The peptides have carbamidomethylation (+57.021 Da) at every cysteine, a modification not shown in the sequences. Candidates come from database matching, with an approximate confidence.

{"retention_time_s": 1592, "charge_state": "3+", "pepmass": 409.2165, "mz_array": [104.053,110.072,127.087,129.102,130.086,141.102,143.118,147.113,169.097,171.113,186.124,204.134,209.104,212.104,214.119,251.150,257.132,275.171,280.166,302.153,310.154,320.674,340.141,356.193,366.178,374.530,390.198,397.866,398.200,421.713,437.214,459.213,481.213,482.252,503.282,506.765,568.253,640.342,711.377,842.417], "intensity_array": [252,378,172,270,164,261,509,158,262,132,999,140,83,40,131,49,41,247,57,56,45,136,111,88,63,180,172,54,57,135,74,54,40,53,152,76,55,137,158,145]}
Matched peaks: [(147.11, "y1 +K"), (204.13, "y2 +G"), (275.17, "y3 +A"), (390.20, "y4 +D"), (503.28, "y5 +I"), (640.34, "y6 +H"), (320.67, "y6^2"), (711.38, "y7 +A"), (356.19, "y7^2"), (842.42, "y8 +M"), (421.71, "y8^2"), (506.77, "y10^2 +GI"), (214.12, "b2 +NV"), (129.10, "y1-18"), (130.09, "y1-17"), (186.12, "a2"), (143.12, "int GI-28"), (171.11, "int GI"), (209.10, "int AH"), (251.15, "int HI"), (302.15, "int GIM"), (340.14, "int MAH"), (366.18, "int HID"), (437.21, "int AHID"), (104.05, "imm M"), (110.07, "imm H")]
Possible peptides:
- NVGIMAHIDAGK (0.99)
Calculated mass: 1224.6285 Da
Error: -0.7 ppm
Matched intensity: 79%
Backbone bonds with an ion: 9 of 11
Neutral mass: 1224.628 Da
Order not shown by the fragments: N1-V2, G3-I4

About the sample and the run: Peptides were generated by digestion with trypsin. Instrument and fragmentation method: Q Exactive HF, HCD.